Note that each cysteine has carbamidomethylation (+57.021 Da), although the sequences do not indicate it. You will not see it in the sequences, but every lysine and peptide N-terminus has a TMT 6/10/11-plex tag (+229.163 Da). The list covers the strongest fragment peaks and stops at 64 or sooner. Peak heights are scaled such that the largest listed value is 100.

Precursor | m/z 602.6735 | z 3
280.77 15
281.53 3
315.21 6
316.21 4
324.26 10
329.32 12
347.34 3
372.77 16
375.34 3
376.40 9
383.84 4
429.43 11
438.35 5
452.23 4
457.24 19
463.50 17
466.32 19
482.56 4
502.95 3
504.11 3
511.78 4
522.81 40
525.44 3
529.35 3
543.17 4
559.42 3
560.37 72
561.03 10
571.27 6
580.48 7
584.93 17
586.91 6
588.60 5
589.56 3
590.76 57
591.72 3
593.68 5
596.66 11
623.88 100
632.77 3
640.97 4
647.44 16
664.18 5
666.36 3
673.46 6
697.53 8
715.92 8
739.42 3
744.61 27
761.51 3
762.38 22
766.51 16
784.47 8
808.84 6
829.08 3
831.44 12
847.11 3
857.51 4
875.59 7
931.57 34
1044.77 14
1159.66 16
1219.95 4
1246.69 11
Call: VPVGDSFLDSPSK
Estimated confidence: 99%
Could also be: n/a
Organism: Mus musculus | Neutral mass: 1804.999 Da
Peak labels:
280.77 15 y3++
281.53 3 ?
315.21 6 ?
316.21 4 ?
324.26 10 y4++
329.32 12 b1+
347.34 3 ?
372.77 16 ?
375.34 3 ?
376.40 9 y1+
383.84 4 b6-H2O++
429.43 11 y6-H2O++
438.35 5 y6++
452.23 4 ?
457.24 19 b7-H2O++
463.50 17 y2+
466.32 19 b7++
482.56 4 ?
502.95 3 ?
504.11 3 ?
511.78 4 y7++
522.81 40 b8++
525.44 3 b3+
529.35 3 ?
543.17 4 ?
559.42 3 ?
560.37 72 y3+
561.03 10 ?
571.27 6 ?
580.48 7 b9++
584.93 17 ?
586.91 6 ?
588.60 5 ?
589.56 3 ?
590.76 57 ?
591.72 3 ?
593.68 5 ?
596.66 11 precursor-H2O+++
623.88 100 b10++
632.77 3 ?
640.97 4 ?
647.44 16 y4+
664.18 5 ?
666.36 3 ?
673.46 6 ?
697.53 8 b5+
715.92 8 b12++
739.42 3 y12++
744.61 27 ?
761.51 3 ?
762.38 22 y5+
766.51 16 b6-H2O+
784.47 8 b6+
808.84 6 ?
829.08 3 ?
831.44 12 ?
847.11 3 ?
857.51 4 y6-H2O+
875.59 7 y6+
931.57 34 b7+
1044.77 14 b8+
1159.66 16 b9+
1219.95 4 ?
1246.69 11 b10+

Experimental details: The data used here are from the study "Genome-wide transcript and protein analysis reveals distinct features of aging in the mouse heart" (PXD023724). The sample comes from Mus musculus. The sample: strain: Diversity Outbred; material: heart; mixed in run: 10 mice of ages 6, 12 and 18 months, both sexes. Enzyme used for proteolysis: trypsin. Note that the data were acquired on Orbitrap Fusion with CID fragmentation. The fragment scans are low resolution (about ±0.5 m/z).